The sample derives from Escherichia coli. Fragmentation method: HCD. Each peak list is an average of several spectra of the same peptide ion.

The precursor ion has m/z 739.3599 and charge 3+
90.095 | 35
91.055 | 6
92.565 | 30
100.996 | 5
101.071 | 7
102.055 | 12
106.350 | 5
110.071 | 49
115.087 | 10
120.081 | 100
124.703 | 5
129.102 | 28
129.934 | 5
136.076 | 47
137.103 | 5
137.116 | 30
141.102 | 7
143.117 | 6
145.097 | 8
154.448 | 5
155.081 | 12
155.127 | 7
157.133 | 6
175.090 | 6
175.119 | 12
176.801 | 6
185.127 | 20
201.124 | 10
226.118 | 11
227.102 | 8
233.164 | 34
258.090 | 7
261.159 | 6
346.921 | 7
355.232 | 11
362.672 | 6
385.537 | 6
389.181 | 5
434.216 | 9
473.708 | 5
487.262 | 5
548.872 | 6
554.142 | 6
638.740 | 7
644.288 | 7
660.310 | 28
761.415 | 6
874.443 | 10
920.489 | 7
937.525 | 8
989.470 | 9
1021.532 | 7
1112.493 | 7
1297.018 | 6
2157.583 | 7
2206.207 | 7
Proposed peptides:
- IFEAAELSHQTN[+0.9840]TLPEVCGR [strong]
Share of listed intensity explained: 38% | Cleavages seen: 6 of 19 | Source protein: Glutamate synthase [NADPH] small chain (gltD, P09832) | Location: 77-96 | Organism: Escherichia coli
Fragment matches: y1 (175.119), y4 (434.216), y6 (660.310), y8 (874.443), y9 (989.470), b2 (261.159), a2 (233.164), imm Q (101.071), imm E (102.055), imm H (110.071), imm F (120.081)